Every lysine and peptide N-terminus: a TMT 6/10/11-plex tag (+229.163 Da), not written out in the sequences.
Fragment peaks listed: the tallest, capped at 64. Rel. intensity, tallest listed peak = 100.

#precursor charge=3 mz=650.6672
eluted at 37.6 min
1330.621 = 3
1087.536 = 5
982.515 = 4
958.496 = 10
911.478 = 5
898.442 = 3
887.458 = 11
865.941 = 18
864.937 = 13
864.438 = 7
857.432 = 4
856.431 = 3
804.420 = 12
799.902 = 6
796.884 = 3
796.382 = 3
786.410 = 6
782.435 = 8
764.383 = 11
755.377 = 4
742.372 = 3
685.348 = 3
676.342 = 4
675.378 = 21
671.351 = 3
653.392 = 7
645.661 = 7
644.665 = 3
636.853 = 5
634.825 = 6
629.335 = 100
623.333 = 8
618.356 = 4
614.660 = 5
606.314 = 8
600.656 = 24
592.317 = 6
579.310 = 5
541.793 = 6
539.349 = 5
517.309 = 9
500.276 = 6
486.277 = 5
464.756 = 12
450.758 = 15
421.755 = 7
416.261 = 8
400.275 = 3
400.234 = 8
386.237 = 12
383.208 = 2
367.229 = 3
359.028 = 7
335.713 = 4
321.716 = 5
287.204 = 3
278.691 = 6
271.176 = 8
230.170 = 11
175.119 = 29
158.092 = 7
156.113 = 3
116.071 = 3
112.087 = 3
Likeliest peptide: GLRNEEAM(+15.99)EGTTGALR
Posterior probability: 99%
Could also be: none found
Modified residues: oxidation on M8; Molecular formula: C76[13C]4H137N24[15N]O29S; Monoisotopic mass: 1948.9839 Da; Mass error: -2.1 ppm; Protein: Obscurin (OBSCN, A0A9L0SKN7); Location: 4484-4499; Stretches of unproven order: G1-L2, A14-L15
Peaks accounted for: 112.087 = R-NH3 immonium | 158.092 = y1-NH3 | 175.119 = y1 | 230.170 = tag ion | 271.176 = y2-NH3 | 278.691 = b3++ | 335.713 = b4++ | 400.234 = b5++ | 400.275 = b2 | 416.261 = y4 | 464.756 = b6++ | 500.276 = b7++ | 517.309 = y5 | 539.349 = b3-NH3 | 618.356 = y6 | 629.335 = p-CH4SO+++ | 644.665 = p-H2O+++ | 653.392 = b4-NH3 | 675.378 = y7 | 782.435 = b5-NH3 | 786.410 = y8-H2O | 796.382 = b13++ | 796.884 = b13++ isotope | 804.420 = y8 | 887.458 = y9-CH4SO | 911.478 = b6-NH3 | 958.496 = y10-CH4SO | 982.515 = b7-NH3 | 1087.536 = y11-CH4SO | 1330.621 = y13-CH4SO

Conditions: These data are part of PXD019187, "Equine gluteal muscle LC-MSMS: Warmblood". Source species: Equus caballus. Recorded for this sample: strain: Warmblood; material: gluteus medius muscle; mixed groups: myofibrillar myopathy and control horses in one TMT10 set; extract: RIPA buffer protein extract, tryptic peptides. The proteins were cleaved with trypsin. The spectra were recorded on Q Exactive HF.